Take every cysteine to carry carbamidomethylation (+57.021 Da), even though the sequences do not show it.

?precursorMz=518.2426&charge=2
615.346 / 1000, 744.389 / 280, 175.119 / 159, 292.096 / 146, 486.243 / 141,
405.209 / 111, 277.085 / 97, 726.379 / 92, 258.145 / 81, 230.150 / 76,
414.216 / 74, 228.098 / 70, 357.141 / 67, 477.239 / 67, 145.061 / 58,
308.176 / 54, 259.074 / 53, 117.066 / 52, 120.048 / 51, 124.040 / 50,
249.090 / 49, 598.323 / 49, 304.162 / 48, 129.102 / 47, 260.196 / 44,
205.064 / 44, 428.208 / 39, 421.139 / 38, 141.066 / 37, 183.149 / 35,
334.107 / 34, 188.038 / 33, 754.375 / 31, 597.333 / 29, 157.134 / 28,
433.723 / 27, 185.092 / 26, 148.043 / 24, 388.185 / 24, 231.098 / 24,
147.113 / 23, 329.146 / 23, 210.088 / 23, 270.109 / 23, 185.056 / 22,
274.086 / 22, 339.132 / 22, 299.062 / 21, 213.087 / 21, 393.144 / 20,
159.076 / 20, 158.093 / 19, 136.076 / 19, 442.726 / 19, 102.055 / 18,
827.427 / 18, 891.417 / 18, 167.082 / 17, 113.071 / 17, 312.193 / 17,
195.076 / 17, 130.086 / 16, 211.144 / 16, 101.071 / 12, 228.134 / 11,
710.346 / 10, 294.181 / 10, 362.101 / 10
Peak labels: 175.119 = y1 +R; 304.162 = y2 +E; 405.209 = y3 +T; 615.346 = y5 +PL; 308.176 = y5^2; 744.389 = y6 +E; 891.417 = y7 +M[+15.9949]; 145.061 = b2 +SG; 292.096 = b3 +M[+15.9949]; 421.139 = b4 +E; 158.093 = y1-NH3; 388.185 = y3-NH3; 597.333 = y5-H2O; 598.323 = y5-NH3; 726.379 = y6-H2O; 827.427 = y7-CH4SO; 228.098 = b3-CH4SO; 274.086 = b3-H2O; 357.141 = b4-CH4SO; 117.066 = a2; 393.144 = a4; 486.243 = precursor-CH4SO^2; 183.149 = int. PL-CO; 205.064 = int. GM[+15.9949]; 211.144 = int. PL; 213.087 = int. TE-H2O; 231.098 = int. TE; 249.090 = int. M[+15.9949]E-CO; 259.074 = int. M[+15.9949]E-H2O; 277.085 = int. M[+15.9949]E; 294.181 = int. PLT-H2O; 312.193 = int. PLT; 334.107 = int. GM[+15.9949]E; 102.055 = Imm-E
Best match: SGM[+15.9949]EPLTER [secure, 99%]
Modifications: oxidation on M3
Elemental formula: C41H70N12O17S
Calculated monoisotopic mass: 1034.4703 Da
Mass error: +0.4 ppm
Backbone bonds with an ion: 6 of 8
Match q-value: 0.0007

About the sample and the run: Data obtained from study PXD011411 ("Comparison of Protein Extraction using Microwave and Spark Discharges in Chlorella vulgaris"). The analysed material came from Chlorella vulgaris. Sample conditions: material: whole cells; treatment: spark discharge; extract: pellet; time: directly processed. Proteins were subjected to digestion with trypsin. Instrument: Q Exactive; fragmentation: HCD.